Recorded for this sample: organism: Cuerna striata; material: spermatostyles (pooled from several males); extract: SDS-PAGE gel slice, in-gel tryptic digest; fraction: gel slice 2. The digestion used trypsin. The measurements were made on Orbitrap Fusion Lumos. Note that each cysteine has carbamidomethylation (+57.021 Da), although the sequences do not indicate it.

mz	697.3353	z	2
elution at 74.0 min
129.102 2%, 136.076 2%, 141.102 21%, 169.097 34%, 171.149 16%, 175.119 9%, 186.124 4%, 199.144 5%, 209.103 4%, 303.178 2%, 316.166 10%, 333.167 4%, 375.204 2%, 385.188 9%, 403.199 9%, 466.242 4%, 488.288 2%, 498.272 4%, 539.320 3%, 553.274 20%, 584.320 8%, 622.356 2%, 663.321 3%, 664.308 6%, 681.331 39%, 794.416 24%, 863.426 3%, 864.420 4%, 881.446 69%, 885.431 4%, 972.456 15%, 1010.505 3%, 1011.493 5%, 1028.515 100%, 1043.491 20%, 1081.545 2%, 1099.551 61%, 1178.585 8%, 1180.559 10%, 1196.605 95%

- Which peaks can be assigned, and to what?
  - 175.119: y1 +R
- 584.320: y4 +VYF
- 885.431: y6 +WD
- 972.456: y7 +S
- 1043.491: y8 +A
- 1180.559: y9 +H
- 681.331: y5-H2O
- 333.167: b3-H2O
- 186.124: a2
- 136.076: Imm-Y

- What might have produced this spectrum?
  NVHASWDVYFR, 99%

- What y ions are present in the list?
  y1, y4, y6, y7, y8 and y9.